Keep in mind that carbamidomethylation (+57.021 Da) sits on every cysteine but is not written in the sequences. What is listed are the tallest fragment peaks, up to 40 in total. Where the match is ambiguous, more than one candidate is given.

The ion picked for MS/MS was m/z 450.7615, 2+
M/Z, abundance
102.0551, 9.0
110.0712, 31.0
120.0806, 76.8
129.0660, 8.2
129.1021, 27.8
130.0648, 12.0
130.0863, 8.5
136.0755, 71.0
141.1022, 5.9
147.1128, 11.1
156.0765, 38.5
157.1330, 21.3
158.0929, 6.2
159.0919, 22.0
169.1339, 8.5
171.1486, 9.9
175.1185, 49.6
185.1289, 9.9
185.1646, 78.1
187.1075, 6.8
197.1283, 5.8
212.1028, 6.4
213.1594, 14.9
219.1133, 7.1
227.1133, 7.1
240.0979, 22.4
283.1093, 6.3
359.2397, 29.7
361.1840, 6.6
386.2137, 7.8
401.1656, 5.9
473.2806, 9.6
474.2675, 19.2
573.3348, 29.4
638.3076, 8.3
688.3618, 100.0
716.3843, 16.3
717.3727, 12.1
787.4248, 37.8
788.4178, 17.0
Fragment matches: y_1 (175.1185) | y_3 (359.2397) | y_4 (474.2675) | y_5 (573.3348) | y_6 (688.3618) | y_7 (787.4248) | b_2 (213.1594) | y_1-NH3 (158.0929) | a_2 (185.1646) | int AL-CO (157.1330) | int AL (185.1289) | int DVDA (401.1656)
Interpretation: IVDVDALR, probability 0.99
Modifications: none
Monoisotopic mass: 899.5076 Da
Bonds covered: 6 of 7
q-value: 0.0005
Taxon: Cupriavidus metallidurans
Precursor neutral mass: 899.508 Da

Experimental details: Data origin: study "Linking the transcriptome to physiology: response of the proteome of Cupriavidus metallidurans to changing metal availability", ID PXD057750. Sample organism: Cupriavidus metallidurans CH34. Protein cleavage by trypsin. Measured on Orbitrap Exploris 480 (HCD).